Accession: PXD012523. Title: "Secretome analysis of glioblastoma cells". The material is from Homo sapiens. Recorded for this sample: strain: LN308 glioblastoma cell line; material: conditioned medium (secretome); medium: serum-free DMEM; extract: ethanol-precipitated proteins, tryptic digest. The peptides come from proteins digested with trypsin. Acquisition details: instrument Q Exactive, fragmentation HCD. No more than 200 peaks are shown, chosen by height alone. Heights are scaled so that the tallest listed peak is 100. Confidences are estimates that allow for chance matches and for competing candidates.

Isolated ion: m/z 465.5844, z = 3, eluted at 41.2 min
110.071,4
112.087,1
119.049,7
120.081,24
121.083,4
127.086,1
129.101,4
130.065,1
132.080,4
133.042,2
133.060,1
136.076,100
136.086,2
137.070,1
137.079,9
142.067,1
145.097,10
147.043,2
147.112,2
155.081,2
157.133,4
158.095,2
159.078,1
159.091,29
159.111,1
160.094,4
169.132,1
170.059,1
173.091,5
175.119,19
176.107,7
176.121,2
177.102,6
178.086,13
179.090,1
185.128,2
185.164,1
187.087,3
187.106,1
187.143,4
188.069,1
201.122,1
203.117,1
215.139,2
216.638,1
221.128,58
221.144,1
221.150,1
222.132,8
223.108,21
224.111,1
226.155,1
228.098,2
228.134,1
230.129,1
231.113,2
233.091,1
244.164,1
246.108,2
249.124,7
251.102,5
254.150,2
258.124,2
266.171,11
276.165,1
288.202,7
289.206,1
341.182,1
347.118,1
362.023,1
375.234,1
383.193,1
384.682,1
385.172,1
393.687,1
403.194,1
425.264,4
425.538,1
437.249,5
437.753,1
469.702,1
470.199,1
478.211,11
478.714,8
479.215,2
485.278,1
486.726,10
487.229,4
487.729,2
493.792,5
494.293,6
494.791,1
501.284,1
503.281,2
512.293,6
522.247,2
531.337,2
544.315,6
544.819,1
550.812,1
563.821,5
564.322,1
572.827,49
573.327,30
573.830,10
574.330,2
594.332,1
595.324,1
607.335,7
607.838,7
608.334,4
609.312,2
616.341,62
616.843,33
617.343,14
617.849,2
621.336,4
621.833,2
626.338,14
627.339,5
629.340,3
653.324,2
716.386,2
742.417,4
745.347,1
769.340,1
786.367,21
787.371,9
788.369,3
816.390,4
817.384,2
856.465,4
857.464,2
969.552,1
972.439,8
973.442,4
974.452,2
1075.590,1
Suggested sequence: YSGTLNLDRVTR
Confidence: 99%
PTMs: none
Theoretical neutral mass: 1393.7314 Da
Intensity explained: 54%
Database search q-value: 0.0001
Species: Homo sapiens
Order taken from the database: N6-D8
Ion assignments: Imm-R-NH3 at 112.087; Imm-Y at 136.076; Imm-Y iso1 at 137.079; y1-NH3+ at 158.095; internal GT at 159.078; y1+ at 175.119; y1+ iso1 at 176.121; internal TL-CO at 187.143; internal VT at 201.122; internal TL at 215.139; a2+ at 223.108; a2+ iso1 at 224.111; internal SGT-H2O at 228.098; internal LN at 228.134; b2-H2O+ at 233.091; internal SGT at 246.108; b2+ at 251.102; y4++ at 266.171; y2+ at 276.165; y3+ at 375.234; y7++ at 437.249; y7++ iso1 at 437.753; y8-NH3++ at 485.278; y8++ at 493.792; y8++ iso1 at 494.293; y8++ iso2 at 494.791; y4+ at 531.337; y9++ at 544.315; y9++ iso1 at 544.819; y10-H2O++ at 563.821; y10-H2O++ iso1 at 564.322; y10++ at 572.827; y10++ iso1 at 573.327; y10++ iso2 at 573.830; y10++ iso3 at 574.330; y11-H2O++ at 607.335; y11-H2O++ iso1 at 607.838; y11-H2O++ iso2 at 608.334; y11++ at 616.341; y11++ iso1 at 616.843; y11++ iso2 at 617.343; y11++ iso3 at 617.849; y5-NH3+ at 629.340; y6-NH3+ at 742.417; y7-NH3+ at 856.465; y7-NH3+ iso1 at 857.464; y8-NH3+ at 969.552
Probable co-eluting peptide: TFTAWC(+57.02)NSHLR/3 at m/z 464.89, with b2+ at 249.124; y2+ at 288.202; y3+ at 425.264; y4+ at 512.293; y5+ at 626.338; y6+ at 786.367